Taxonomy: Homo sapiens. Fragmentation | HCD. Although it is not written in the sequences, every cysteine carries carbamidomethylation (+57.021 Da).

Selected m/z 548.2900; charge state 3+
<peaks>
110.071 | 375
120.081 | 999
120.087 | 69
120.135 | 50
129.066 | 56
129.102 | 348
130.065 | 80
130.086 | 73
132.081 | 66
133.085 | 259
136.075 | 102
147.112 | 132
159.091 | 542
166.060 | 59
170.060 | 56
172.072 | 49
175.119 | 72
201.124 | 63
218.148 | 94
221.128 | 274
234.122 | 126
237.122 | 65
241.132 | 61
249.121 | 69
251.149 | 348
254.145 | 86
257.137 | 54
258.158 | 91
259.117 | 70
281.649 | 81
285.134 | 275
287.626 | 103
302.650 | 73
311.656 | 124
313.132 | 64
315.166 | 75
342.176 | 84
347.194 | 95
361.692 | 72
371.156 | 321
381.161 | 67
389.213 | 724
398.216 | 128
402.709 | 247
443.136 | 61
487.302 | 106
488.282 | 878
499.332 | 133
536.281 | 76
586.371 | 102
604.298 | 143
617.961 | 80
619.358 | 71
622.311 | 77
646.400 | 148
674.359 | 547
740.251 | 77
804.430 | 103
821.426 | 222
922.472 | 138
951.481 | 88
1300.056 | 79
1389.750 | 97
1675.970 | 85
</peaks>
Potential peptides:
1) LHFHSVTFWVGNAK (90%)
Mods: none
Mass error: +4.0 ppm
Protein: 4-hydroxyphenylpyruvate dioxygenase (HPD, P32754)
Neutral mass: 1641.848 Da
Peaks accounted for:
120.081,F immonium
488.282,y5
389.213,y4
674.359,y6
159.091,W immonium
110.071,H immonium
251.149,b2
129.102,y1-H2O
285.134,int. HF
221.128,int. TF-CO
402.709,b7-H2O 2+
821.426,y7
604.298,b5-H2O
922.472,y8
147.112,y1
398.216,b3
311.656,b5 2+
218.148,y2
951.481,b8-H2O
342.176,int. VGNA
622.311,b5
315.166,y3-NH3
130.086,y1-NH3
302.650,b5-H2O 2+
249.121,int. TF
201.124,y2-NH3
257.137,int. HF-CO
172.072,int. GN